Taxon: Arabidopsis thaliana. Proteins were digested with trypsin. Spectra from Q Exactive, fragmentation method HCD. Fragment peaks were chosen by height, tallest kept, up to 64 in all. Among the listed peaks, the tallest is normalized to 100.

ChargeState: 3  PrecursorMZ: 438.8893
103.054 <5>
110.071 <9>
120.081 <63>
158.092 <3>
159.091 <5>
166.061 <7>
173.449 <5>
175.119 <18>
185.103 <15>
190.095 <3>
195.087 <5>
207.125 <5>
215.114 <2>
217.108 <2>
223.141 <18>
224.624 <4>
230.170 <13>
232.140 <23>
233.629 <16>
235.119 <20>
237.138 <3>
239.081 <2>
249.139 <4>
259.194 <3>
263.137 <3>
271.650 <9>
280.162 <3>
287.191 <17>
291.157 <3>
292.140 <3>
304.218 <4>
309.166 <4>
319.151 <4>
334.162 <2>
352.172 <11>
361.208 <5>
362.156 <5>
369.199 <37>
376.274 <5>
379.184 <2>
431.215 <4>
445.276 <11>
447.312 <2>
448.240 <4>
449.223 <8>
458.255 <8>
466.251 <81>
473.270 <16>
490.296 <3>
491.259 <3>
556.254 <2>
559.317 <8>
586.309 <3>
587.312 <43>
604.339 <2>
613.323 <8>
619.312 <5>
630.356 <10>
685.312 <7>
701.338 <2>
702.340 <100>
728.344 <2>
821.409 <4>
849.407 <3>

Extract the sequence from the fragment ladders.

Precursor m/z = 438.8893, charge = 3+, neutral mass = 1313.646 Da.

y ions: C-terminus first, starting mass water plus a proton (19.018):
y1 175.119: +156.101 = R
y2 232.140: +57.021 = G
y3 369.199: +137.059 = H
y4 466.251: +97.052 = P
y5 613.323: +147.072 = F
y6 728.344: +115.021 = D
From the end of the y ladder to the whole peptide (MH+): 586.31 = a stretch of undetermined residues

b-ion ladder, read starting at the N-terminus, from a single proton (1.007):
b1 287.191: +286.184 = G with the terminal +229.16
b2 473.270: +186.079 = W
b3 587.312: +114.042 = N
b4 702.340: +115.028 = D
b5 849.407: +147.067 = F

It matches (tmt)-GWNDFPHGR, which is 1313.647 Da by calculation.

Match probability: 99%
Peak annotations: 702.340 (b4+), 466.251 (y4+), 120.081 (immonium F), 587.312 (b3+), 369.199 (y3+), 232.140 (y2+), 235.119 (int PH), 175.119 (y1+), 287.191 (b1+), 233.629 (y4++), 473.270 (b2+), 185.103 (y3++), 230.170 (tag ion), 445.276 (a2+), 352.172 (y3-NH3+), 110.071 (immonium H), 449.223 (y4-NH3+), 559.317 (a3+), 613.323 (y5+), 685.312 (b4-NH3+), 159.091 (immonium W), 195.087 (int HG), 207.125 (int PH-CO), 448.240 (y4-H2O+), 821.409 (a5+), 849.407 (b5+), 259.194 (a1+), 158.092 (y1-NH3+), 292.140 (int PHG), 728.344 (y6+), 215.114 (y2-NH3+)